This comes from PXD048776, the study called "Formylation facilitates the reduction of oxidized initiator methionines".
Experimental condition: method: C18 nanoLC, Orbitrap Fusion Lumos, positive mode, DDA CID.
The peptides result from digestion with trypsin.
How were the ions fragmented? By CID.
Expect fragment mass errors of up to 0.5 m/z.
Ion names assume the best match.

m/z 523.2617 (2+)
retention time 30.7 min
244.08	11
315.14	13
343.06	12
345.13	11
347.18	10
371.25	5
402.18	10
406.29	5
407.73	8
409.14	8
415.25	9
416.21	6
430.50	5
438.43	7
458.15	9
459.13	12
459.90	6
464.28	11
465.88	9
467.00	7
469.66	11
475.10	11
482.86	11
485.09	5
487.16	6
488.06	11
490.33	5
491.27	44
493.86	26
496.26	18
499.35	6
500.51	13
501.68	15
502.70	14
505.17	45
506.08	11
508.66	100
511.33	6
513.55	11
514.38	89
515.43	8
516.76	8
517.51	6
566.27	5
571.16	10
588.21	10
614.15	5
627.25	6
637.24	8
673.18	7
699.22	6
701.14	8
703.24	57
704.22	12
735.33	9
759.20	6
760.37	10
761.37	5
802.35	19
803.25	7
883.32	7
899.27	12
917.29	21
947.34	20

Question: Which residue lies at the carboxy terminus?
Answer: Lysine, written K.

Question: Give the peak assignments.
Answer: 347.18 -> y3 +AEK, 475.10 -> y4 +Q, 588.21 -> y5 +L, 703.24 -> y6 +D, 802.35 -> y7 +V, 917.29 -> y8 +D, 459.13 -> y8^2+, 244.08 -> b3 +GAD, 343.06 -> b4 +V, 571.16 -> b6 +DL, 699.22 -> b7 +Q, 899.27 -> b9 +AE, 315.14 -> a4, 458.15 -> b5 or y4-17, 514.38 -> prec-18^2+, 704.22 -> y6 13C, 803.25 -> y7 13C

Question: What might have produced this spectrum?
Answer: GADVDLQAEK (prob. 0.99)

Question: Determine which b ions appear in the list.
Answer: b3, b4, b6, b7 and b9.

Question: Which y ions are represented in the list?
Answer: y3, y4, y5, y6, y7 and y8.